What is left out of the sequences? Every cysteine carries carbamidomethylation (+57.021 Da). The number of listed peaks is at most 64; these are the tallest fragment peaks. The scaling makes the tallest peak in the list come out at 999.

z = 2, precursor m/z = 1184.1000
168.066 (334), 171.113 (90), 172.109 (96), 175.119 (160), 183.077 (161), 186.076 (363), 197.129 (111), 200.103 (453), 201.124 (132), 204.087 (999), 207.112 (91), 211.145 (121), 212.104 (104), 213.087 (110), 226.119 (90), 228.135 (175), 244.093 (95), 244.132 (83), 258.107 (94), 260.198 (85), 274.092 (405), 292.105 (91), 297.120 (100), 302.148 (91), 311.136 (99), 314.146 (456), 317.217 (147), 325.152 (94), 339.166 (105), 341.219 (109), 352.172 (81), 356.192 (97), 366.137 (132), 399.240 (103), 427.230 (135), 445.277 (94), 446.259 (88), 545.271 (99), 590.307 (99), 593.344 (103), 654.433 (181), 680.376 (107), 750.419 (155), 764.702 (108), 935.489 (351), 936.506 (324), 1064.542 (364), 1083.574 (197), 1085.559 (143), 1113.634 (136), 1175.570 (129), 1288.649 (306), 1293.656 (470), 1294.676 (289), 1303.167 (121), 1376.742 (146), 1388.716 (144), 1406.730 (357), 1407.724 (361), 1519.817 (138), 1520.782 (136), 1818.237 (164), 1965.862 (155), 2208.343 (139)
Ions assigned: 260.198 y2 +LK | 317.217 y3 +G | 445.277 y4 +Q | 750.419 y7 +ASF | 935.489 y9 +GQ | 1064.542 y10 +E | 1293.656 y12 +TQ | 1406.730 y13 +L | 1519.817 y14 +L | 200.103 b2 +AQ | 314.146 b3 +N | 427.230 b4 +L | 1175.570 y11-NH3 | 1388.716 y13-H2O | 183.077 b2-NH3 | 297.120 b3-NH3 | 172.109 a2 | 356.192 internal QNL | 1407.724 y13 13C
Peptide matches:
* AQNLYQELLTQEGQASFQGLK at M+1 | 50%
* AQNLYQ[Deamidated]ELLTQEGQASFQGLK | 40%
Deamidation and a 13C precursor both add about 1 Da.
Source protein: Apolipoprotein B-100 (APOB, P04114); Residues: 4148-4168; Species: Homo sapiens; Precursor neutral mass: 2366.185 Da (M+1 peak)

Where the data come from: The sample derives from Homo sapiens. Experimental condition: material: colon mucosa biopsy (sigmoid); clinical group: ulcerative colitis (non-inflamed tissue); method: nanoLC C18, Q Exactive Plus, positive DDA, label-free. Digestion enzyme: trypsin. Frag. method: HCD.